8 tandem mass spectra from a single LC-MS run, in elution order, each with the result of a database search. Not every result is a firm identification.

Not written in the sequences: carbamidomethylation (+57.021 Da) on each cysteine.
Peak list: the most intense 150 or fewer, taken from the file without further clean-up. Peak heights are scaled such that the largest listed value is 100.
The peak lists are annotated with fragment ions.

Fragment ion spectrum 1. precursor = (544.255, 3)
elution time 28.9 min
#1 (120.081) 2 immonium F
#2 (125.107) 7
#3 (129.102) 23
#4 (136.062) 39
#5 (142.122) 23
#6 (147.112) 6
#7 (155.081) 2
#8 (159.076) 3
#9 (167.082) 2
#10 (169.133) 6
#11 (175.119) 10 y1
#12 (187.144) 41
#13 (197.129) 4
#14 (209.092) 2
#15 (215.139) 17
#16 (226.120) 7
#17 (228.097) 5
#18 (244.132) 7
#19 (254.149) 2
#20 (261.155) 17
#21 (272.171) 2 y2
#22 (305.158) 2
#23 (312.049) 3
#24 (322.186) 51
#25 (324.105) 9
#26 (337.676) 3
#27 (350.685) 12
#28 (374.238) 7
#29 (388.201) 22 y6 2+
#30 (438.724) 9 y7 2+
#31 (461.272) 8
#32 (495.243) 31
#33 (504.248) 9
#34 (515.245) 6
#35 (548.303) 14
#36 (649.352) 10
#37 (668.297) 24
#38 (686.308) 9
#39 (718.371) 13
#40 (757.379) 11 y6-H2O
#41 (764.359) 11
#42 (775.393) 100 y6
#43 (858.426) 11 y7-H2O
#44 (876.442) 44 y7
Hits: {"FLY(ph)LHTSERMPR via the M+1 peak": 0.35, "something unlisted": 0.65}
Measured neutral mass: 1629.743 Da (M+1 peak)

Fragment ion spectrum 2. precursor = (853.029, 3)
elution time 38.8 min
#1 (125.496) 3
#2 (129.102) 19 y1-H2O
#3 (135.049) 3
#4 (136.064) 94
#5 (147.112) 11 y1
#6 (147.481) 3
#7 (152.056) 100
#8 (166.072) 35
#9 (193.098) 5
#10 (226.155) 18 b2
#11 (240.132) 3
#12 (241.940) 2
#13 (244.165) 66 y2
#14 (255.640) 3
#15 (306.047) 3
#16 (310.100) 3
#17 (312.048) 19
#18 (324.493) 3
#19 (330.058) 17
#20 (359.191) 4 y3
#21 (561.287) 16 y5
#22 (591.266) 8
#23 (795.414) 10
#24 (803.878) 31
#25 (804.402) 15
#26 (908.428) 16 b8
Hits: {"KPLHADMDT(ph)N(deam)GYETDNLTTDPK": 0.75, "KPLHADMDT(ph)NGYETDN(deam)LTTDPK": 0.10, "something unlisted": 0.15}
Measured neutral mass: 2556.065 Da

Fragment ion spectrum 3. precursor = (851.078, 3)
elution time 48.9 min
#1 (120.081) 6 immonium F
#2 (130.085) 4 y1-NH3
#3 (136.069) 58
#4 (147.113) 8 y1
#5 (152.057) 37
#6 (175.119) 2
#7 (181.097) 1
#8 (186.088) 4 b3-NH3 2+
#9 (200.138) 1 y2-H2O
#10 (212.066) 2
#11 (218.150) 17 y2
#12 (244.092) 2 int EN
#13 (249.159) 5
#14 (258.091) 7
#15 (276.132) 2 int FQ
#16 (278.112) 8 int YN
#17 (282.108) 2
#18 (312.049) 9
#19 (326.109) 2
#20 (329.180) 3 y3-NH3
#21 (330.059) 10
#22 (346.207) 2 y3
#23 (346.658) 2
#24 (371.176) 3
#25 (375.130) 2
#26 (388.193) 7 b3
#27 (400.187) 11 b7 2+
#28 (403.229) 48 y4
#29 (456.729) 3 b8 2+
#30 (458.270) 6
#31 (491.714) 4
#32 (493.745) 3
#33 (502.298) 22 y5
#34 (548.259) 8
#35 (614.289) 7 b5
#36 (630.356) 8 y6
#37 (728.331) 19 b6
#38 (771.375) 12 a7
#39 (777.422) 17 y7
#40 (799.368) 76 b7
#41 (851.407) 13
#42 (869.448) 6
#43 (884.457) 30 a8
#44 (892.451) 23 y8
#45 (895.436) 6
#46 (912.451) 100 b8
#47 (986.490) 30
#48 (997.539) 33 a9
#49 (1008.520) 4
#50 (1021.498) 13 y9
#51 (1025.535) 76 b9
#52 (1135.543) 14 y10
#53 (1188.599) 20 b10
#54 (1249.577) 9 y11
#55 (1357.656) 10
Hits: {"(carb)-TSRPENAIIYNNNEDFQVGQAK": 0.90}
Bond coverage: 18 of 21; Measured neutral mass: 2550.212 Da

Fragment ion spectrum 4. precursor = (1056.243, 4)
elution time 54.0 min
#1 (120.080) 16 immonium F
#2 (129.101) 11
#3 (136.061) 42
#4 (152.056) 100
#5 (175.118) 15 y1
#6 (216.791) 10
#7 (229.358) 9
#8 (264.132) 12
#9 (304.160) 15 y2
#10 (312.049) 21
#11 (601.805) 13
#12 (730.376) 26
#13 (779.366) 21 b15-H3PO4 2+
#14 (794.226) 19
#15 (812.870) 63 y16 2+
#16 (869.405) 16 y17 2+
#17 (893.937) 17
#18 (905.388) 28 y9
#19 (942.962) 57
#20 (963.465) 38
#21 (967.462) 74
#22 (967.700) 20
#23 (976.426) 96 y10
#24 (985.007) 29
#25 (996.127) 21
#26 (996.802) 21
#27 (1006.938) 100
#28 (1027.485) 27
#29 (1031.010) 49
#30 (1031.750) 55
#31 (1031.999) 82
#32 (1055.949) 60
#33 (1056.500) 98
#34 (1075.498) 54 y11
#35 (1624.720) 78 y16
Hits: {"AVS(ph)PPHLDGPPS(ph)PRSPVIGSEVFLPNSNHVASGAGEAEER via the M+1 peak": 0.20, "AVS(ph)PPHLDGPPSPRS(ph)PVIGSEVFLPNSNHVASGAGEAEER via the M+1 peak": 0.20, "AVS(ph)PPHLDGPPSPRSPVIGS(ph)EVFLPNSNHVASGAGEAEER via the M+1 peak": 0.10, "AVSPPHLDGPPS(ph)PRS(ph)PVIGSEVFLPNSNHVASGAGEAEER via the M+1 peak": 0.05, "something unlisted": 0.45}
Measured neutral mass: 4220.943 Da (M+1 peak)

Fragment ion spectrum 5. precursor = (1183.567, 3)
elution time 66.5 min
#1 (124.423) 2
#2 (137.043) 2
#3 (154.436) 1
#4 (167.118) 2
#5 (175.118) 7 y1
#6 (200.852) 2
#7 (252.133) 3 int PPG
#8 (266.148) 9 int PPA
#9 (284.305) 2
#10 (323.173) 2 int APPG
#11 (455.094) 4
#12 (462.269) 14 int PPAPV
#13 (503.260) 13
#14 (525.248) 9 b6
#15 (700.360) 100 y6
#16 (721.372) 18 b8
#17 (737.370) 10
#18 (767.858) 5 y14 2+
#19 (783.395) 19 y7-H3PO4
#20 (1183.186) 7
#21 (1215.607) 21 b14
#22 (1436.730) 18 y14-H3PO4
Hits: {"GAMPPAPVPAGTPAPPGPATM(ox)MPDGTLGLT(ph)PPTTER via the M+1 peak": 0.55, "something unlisted": 0.45}
Measured neutral mass: 3547.679 Da (M+1 peak)

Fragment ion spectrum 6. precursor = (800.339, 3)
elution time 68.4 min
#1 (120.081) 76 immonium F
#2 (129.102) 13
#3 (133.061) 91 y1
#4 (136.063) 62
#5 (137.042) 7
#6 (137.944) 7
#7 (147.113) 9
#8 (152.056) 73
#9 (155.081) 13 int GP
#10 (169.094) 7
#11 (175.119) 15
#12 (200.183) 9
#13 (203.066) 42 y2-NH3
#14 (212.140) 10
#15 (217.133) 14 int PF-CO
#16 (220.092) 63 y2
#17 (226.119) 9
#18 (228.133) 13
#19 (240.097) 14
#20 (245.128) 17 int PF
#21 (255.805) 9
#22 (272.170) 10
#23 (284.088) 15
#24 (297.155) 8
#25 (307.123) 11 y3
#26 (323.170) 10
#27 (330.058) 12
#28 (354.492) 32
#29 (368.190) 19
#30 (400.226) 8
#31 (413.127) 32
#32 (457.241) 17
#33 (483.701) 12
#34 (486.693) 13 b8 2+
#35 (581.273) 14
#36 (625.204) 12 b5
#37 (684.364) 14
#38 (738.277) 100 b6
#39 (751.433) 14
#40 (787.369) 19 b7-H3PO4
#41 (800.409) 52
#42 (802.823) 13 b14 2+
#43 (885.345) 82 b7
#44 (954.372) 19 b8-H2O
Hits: {"RGS(ph)DELFSTCVTNGPFIMSSN": 0.90}
Bond coverage: 8 of 20; Measured neutral mass: 2397.995 Da; Cleavage: one end was not made by the enzyme

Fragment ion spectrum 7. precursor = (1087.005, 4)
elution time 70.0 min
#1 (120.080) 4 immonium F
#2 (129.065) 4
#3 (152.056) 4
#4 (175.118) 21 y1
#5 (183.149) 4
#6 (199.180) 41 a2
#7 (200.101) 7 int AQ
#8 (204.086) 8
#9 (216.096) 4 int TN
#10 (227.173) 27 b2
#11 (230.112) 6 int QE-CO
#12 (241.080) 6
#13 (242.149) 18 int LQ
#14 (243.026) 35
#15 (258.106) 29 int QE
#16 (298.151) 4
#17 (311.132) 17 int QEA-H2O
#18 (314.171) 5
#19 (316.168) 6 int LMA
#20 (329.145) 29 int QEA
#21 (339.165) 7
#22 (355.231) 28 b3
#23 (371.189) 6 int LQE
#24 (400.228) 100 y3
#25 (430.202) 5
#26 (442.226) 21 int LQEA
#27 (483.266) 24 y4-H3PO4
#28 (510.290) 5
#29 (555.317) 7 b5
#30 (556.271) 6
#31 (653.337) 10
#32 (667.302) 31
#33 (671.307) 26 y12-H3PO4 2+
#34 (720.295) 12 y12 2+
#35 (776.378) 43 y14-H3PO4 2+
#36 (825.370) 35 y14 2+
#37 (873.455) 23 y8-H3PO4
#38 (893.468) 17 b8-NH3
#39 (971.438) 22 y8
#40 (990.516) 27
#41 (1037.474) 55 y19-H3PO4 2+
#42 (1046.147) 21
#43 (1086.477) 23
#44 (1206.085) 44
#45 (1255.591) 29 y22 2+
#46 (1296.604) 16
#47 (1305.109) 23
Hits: {"ILQEAQNLMALTNVDT(ph)PLKGGLNT(ph)PLHESDFSGVT(ph)PQR": 0.55, "ILQEAQNLMALT(ph)NVDTPLKGGLNT(ph)PLHESDFSGVT(ph)PQR": 0.20, "ILQEAQNLMALT(ph)NVDT(ph)PLKGGLNTPLHESDFSGVT(ph)PQR": 0.10, "something unlisted": 0.15}
Measured neutral mass: 4343.991 Da

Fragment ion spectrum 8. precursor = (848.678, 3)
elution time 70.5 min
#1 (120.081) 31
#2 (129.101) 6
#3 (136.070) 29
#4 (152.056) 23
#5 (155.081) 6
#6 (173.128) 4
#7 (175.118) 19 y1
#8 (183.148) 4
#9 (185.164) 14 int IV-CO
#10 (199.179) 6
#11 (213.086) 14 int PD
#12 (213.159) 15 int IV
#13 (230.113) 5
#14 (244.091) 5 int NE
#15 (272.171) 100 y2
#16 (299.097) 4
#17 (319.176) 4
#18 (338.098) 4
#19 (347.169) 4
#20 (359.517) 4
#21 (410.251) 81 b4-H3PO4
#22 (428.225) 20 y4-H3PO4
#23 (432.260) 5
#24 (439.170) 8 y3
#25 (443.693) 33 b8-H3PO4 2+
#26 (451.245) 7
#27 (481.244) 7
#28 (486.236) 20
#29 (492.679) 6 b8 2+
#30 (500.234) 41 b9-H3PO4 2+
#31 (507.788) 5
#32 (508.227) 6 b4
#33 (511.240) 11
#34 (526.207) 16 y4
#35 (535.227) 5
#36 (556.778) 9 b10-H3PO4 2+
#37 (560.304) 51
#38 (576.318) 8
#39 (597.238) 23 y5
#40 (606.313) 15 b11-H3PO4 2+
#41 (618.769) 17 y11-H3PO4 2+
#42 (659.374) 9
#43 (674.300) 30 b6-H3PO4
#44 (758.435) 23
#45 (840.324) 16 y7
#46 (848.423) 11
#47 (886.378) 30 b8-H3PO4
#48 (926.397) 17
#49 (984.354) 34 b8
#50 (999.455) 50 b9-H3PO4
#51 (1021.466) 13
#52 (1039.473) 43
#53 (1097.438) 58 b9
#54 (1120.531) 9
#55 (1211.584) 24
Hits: {"GRLT(ph)PS(ph)PDIIVLS(ph)DNEASS(ph)PR": 0.95}
Bond coverage: 9 of 20; Measured neutral mass: 2543.012 Da

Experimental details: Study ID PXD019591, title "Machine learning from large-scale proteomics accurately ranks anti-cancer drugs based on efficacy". The sample material stems from Homo sapiens. The sample: material: cancer cell line. Proteins were subjected to digestion with trypsin. Data were collected on Q Exactive Plus.